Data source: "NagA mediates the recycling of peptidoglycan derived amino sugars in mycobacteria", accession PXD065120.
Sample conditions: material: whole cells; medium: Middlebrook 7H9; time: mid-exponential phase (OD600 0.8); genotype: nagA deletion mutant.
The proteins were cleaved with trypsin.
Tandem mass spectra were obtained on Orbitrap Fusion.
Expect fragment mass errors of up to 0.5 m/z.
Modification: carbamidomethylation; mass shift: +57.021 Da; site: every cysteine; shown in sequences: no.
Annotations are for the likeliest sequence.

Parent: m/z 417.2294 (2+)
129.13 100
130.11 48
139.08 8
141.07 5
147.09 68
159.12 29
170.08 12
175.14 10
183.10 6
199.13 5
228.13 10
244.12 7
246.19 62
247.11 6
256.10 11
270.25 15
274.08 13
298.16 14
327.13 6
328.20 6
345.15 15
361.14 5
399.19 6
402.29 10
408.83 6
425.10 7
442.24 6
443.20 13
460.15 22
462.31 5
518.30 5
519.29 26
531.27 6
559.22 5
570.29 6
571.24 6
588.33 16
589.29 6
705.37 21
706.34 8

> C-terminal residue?
K, lysine.

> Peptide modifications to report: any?
No, nothing to report.

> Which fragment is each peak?
129.13: y1-18, 147.09: y1, 159.12: imm W, 228.13: y2-18 or b4-18^2, 246.19: y2, 298.16: b2-17, 361.14: y3, 462.31: y4, 519.29: y5, 570.29: b5-18, 571.24: b5-17, 588.33: b5, 589.29: b5 13C, 705.37: y6, 706.34: y6 13C

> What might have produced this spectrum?
KWGTDVK
Match probability: 99%
Runners-up: nothing close

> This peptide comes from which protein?
ornithine aminotransferase (MSMEI_1378, I7G3X8), residues 146 to 152 (shared; other genes: 1).

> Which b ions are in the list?
b5.

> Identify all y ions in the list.
y1, y2, y3, y4, y5 and y6.